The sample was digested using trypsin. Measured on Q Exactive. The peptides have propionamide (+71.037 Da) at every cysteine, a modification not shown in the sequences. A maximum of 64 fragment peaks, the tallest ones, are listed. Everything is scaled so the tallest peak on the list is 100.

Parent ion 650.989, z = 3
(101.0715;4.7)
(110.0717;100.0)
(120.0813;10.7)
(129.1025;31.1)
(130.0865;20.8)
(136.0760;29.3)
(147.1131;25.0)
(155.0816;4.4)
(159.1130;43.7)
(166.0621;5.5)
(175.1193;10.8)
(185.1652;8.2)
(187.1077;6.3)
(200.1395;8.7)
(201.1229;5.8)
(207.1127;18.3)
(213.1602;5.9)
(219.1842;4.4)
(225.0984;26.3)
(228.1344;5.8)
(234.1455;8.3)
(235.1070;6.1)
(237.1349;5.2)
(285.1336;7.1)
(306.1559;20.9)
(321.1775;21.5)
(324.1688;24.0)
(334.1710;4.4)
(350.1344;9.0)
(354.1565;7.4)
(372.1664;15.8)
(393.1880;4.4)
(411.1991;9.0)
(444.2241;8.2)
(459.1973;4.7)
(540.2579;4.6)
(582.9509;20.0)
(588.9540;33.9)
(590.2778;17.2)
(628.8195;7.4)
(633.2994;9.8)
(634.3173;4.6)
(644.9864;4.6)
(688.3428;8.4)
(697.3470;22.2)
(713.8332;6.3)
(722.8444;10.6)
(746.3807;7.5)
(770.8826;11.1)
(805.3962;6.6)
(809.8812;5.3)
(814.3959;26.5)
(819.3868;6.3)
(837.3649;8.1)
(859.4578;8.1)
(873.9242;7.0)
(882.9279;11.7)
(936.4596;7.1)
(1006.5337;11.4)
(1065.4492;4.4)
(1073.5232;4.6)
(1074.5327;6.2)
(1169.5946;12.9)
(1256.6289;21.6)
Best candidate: SVHSFHSYFLRPGDSSK - confident, 99%
Modified residues: none
Molecular formula: C88H127N25O26
Calculated monoisotopic mass: 1949.9384 Da
Intensity explained: 79%
Bonds covered: 13 of 16
Fragment matches: y1 = 147.1131, y2 = 234.1455, y3 = 321.1775, y6 = 590.2778, y7 = 746.3807, y8 = 859.4578, y9 = 1006.5337, y10 = 1169.5946, y11 = 1256.6289, y11++ = 628.8195, y12++ = 697.3470, y13++ = 770.8826, y14++ = 814.3959, y15++ = 882.9279, y15+++ = 588.9540, b2 = 187.1077, b3 = 324.1688, b4 = 411.1991, y1-H2O = 129.1025, y1-NH3 = 130.0865, y12-H2O++ = 688.3428, y14-H2O++ = 805.3962, y15-H2O++ = 873.9242, b3-H2O = 306.1559, b4-H2O = 393.1880, b5-H2O = 540.2579, a2 = 159.1130, parent-H2O+++ = 644.9864, int PG = 155.0816, int SF-CO = 207.1127, int HS = 225.0984, int SF = 235.1070, int VH = 237.1349, int FH = 285.1336, int HSF-H2O = 354.1565, int HSF = 372.1664, int SFHS = 459.1973, immonium H = 110.0717, immonium F = 120.0813, immonium Y = 136.0760